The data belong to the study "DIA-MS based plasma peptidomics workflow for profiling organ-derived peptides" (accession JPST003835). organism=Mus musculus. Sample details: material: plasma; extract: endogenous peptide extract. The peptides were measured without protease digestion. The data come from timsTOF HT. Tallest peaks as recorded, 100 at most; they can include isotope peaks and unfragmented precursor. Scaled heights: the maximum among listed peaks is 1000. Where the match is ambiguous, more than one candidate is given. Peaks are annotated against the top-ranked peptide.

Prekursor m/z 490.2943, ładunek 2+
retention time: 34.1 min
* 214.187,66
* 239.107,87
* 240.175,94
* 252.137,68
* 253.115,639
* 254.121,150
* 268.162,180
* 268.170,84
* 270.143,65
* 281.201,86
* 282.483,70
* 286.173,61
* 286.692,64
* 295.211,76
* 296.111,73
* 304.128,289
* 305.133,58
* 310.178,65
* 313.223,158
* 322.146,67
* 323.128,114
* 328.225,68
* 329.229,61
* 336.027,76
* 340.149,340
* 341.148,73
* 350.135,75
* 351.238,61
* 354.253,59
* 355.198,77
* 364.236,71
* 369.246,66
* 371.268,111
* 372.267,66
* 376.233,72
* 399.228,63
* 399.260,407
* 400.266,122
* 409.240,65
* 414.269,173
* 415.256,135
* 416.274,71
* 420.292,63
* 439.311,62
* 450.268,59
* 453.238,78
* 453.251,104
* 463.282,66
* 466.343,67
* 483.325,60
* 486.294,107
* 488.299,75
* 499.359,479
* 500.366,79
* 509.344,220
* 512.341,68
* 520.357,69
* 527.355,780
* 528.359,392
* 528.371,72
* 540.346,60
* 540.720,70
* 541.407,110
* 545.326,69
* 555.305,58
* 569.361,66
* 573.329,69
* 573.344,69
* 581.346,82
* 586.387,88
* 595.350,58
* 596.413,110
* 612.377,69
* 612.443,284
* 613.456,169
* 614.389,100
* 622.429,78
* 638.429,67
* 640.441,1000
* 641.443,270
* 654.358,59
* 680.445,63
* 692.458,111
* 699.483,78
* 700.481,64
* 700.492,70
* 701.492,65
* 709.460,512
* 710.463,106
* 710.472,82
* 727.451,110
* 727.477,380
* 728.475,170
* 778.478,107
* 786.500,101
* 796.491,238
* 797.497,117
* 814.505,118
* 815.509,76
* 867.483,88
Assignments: y2 +SF 253.12, y3 +S 340.15, y4 +I 453.24, b3 +KIA 313.22, b4 +T 414.27, b5 +L 527.36, b6 +I 640.44, b7 +S 727.48, b7(2+) 364.24, b8 +S 814.51, y3-18 322.15, b3-18 295.21, b5-18 509.34, b6-18 622.43, b7-18 709.46, b8-18 796.49, a2 214.19, a5 499.36, a6 612.44, int TLI 328.23, int IATL 399.26, int TLIS 415.26, y2 13C 254.12, int IATL 13C 400.27, a5 13C 500.37, b5 13C 528.36, b6 13C 641.44, b7-18 13C 710.46, b7 13C 728.48, b8-18 13C 797.50, b8 13C 815.51
Candidate: KIATLISSF
How sure: 99%
Other possibilities: none close
Modifications: none; Molecular formula: C46H78N10O13; Theoretical neutral mass: 978.5750 Da; Share of listed intensity explained: 58%; Taxon: Mus musculus; Neutral mass: 978.574 Da